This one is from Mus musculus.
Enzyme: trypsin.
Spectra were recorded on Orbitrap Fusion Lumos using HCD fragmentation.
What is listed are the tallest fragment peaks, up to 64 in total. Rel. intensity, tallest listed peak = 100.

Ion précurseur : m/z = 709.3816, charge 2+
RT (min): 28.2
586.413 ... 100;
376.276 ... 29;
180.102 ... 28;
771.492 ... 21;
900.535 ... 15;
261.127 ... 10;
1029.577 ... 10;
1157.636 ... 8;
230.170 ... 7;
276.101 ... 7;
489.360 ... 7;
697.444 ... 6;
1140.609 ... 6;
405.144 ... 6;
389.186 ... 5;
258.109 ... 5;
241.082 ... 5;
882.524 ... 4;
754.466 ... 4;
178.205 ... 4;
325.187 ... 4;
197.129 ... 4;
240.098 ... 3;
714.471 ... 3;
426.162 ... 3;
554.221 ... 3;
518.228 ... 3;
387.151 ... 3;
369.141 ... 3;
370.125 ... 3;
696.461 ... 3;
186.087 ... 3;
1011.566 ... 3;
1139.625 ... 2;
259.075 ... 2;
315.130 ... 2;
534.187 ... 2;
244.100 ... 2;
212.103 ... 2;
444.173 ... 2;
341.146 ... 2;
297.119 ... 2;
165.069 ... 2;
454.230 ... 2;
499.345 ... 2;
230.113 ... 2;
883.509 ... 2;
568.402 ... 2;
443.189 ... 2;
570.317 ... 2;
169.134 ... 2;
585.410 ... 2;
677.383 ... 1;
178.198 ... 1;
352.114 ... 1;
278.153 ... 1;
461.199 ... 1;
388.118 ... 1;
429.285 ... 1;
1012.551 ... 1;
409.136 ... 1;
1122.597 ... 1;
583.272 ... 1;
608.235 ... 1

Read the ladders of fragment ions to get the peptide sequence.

The precursor ion at m/z 709.3816 carries charge 2+, so its neutral mass is 1416.749 Da.

y series, C-terminal end first, starting from the mass of water plus a proton (19.018):
y1 376.276: +357.258 = K(+229.16)
y2 489.360: +113.084 = L/I
y3 586.413: +97.053 = P
y4 714.471: +128.058 = Q
y5 771.492: +57.021 = G
y6 900.535: +129.043 = E
y7 1029.577: +129.042 = E
y8 1157.636: +128.059 = Q
Subtract the last y ion from the whole peptide (MH+): 260.12 = possibly L/I + M(+15.99), or P + Y (order not shown)

Start at 1.007 (a proton) and follow the b series from the N-terminus:
b2 261.127: +260.120 = possibly L/I + M(+15.99), or P + Y (order not shown)
b3 389.186: +128.059 = Q
b4 518.228: +129.042 = E

Putting the steps together: {260.120}QEEGQPLK(+229.16). This is not a full sequence. L stands for leucine or isoleucine, which have the same mass.

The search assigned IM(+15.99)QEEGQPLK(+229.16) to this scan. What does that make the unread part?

- IM(+15.99): calculated 260.119, observed 260.120
Whole peptide: calculated 1416.749 Da, measured 1416.749.

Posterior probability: 99%
Assignments: 376.276 = y1, 489.360 = y2, 586.413 = y3, 714.471 = y4, 771.492 = y5, 900.535 = y6, 1029.577 = y7, 1157.636 = y8, 261.127 = b2, 389.186 = b3, 518.228 = b4, 568.402 = y3-H2O, 696.461 = y4-H2O, 697.444 = y4-NH3, 754.466 = y5-NH3, 882.524 = y6-H2O, 883.509 = y6-NH3, 1011.566 = y7-H2O, 1012.551 = y7-NH3, 1139.625 = y8-H2O, 1140.609 = y8-NH3, 570.317 = y8-H2O^2+, 197.129 = b2-CH4SO, 325.187 = b3-CH4SO, 454.230 = b4-CH4SO, 583.272 = b5-CH4SO, 677.383 = p-CH4SO^2+, 186.087 = int. GQ, 230.113 = int. QE-CO, 240.098 = int. QE-H2O, 258.109 = int. QE, 276.101 = int. M(+15.99)Q, 297.119 = int. EGQ-H2O, 315.130 = int. EGQ, 369.141 = int. QEE-H2O, 387.151 = int. QEE, 405.144 = int. M(+15.99)QE, 444.173 = int. QEEG, 534.187 = int. M(+15.99)QEE, 230.170 = intact tag